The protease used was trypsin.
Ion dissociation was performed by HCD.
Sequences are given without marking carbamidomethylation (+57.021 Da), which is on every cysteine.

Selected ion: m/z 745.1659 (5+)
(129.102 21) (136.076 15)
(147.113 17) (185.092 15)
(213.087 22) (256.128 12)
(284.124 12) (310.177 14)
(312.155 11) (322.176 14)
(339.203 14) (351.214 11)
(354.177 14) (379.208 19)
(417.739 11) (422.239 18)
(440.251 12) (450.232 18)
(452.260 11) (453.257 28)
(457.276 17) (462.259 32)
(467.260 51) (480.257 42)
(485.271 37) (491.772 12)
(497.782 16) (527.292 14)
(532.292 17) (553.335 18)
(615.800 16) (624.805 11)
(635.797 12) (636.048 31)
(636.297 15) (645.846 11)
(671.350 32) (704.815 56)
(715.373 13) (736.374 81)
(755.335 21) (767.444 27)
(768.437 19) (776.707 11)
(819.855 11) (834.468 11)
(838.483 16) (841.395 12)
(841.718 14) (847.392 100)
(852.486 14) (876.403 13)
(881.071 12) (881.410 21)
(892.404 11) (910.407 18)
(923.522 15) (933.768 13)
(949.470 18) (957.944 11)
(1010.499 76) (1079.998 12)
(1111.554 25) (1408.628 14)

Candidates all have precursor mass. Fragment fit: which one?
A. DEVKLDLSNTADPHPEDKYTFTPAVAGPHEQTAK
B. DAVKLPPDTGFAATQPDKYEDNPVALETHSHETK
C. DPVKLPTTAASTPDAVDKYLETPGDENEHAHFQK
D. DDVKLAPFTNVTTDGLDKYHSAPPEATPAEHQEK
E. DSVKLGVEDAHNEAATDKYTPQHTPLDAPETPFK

C, namely DPVKLPTTAASTPDAVDKYLETPGDENEHAHFQK. Matching the b and y ions to the spectrum gives 2 for A, 2 for B, 20 for C, 3 for D and 2 for E.

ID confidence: high
Explained peaks: 129.102 [y1-H2O], 136.076 [immonium Y], 147.113 [y1], 185.092 [a2], 213.087 [b2], 256.128 [int. TPG], 284.124 [int. PDA], 312.155 [b3], 417.739 [b8-H2O++], 422.239 [y3], 440.251 [b4], 453.257 [b9-H2O++], 462.259 [b9++], 497.782 [b10++], 532.292 [b11-H2O++], 553.335 [b5], 704.815 [y12++], 755.335 [y13++], 776.707 [y20+++], 819.855 [y14++], 834.468 [b8-H2O], 847.392 [y22+++], 852.486 [b8], 876.403 [y15++], 881.071 [y23+++], 881.410 [y23+++ isotope], 923.522 [b9], 933.768 [y25+++], 957.944 [y16++], 1408.628 [y12]